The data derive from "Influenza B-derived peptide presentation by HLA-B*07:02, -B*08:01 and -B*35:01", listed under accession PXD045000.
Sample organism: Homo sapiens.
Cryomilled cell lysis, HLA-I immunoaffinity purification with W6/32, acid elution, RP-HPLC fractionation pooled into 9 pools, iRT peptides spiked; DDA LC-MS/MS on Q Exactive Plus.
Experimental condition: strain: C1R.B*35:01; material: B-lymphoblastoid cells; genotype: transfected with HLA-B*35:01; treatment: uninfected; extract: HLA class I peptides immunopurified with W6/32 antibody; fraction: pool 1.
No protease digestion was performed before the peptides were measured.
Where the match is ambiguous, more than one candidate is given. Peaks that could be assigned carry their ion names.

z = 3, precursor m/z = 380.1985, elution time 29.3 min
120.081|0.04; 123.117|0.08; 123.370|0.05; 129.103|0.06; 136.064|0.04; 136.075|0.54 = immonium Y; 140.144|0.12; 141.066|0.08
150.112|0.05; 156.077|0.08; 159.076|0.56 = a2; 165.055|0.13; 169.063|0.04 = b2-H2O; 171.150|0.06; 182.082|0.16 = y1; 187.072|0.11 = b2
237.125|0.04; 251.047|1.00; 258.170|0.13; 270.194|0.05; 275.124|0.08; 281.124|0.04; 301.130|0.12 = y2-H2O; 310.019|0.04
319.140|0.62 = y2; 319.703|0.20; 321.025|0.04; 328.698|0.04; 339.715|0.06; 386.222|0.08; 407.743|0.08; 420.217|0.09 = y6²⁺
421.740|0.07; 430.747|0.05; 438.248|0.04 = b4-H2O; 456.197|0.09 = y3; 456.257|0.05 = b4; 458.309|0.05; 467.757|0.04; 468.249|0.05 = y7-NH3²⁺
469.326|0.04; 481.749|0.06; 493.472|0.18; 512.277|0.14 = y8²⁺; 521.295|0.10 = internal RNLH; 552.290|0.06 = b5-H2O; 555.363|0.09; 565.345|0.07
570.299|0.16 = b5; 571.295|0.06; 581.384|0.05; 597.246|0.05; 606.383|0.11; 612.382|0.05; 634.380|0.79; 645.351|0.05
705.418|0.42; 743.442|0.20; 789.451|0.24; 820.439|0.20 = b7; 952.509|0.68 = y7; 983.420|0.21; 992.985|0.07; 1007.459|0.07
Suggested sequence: DAIRNLHHY
Estimated confidence: confident, 99%
Mods: none | Formula: C50H75N17O14 | Theoretical neutral mass: 1137.5679 Da | Mass error: +5.0 ppm | Intensity explained: 40% | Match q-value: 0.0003 | Stretches of unproven order: none